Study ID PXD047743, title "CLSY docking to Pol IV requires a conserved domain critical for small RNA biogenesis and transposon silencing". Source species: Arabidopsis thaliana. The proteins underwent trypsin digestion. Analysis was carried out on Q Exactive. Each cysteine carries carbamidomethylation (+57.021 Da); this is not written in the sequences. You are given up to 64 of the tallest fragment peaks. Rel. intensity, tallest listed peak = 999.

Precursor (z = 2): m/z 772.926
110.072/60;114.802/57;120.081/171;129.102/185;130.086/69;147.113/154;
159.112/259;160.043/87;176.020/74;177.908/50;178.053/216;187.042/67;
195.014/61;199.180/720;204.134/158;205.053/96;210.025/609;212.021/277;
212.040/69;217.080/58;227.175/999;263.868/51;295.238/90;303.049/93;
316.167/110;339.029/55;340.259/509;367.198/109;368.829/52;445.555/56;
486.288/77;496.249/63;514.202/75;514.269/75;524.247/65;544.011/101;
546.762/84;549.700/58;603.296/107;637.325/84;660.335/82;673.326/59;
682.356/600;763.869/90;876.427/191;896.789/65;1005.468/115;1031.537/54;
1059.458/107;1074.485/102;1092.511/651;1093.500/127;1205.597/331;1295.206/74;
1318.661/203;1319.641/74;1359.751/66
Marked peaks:
y1 +K 147.113
y2 +G 204.134
y3 +Y 367.198
y4 +F 514.269
y6 +PA 682.356
y8 +GH 876.427
y9 +E 1005.468
y10 +S 1092.511
y10++ 546.762
y11 +I 1205.597
y11++ 603.296
b2 +LL 227.175
b3 +L 340.259
y1-H2O 129.102
y1-NH3 130.086
a2 199.180
int SE 217.080
int PAF 316.167
imm. H 110.072
imm. F 120.081
Candidate: LLLISEGHPAFYGK - 99%
Mods: none; Elemental formula: C74H113N17O19; Monoisotopic mass: 1543.8399 Da; Share of listed intensity explained: 58%; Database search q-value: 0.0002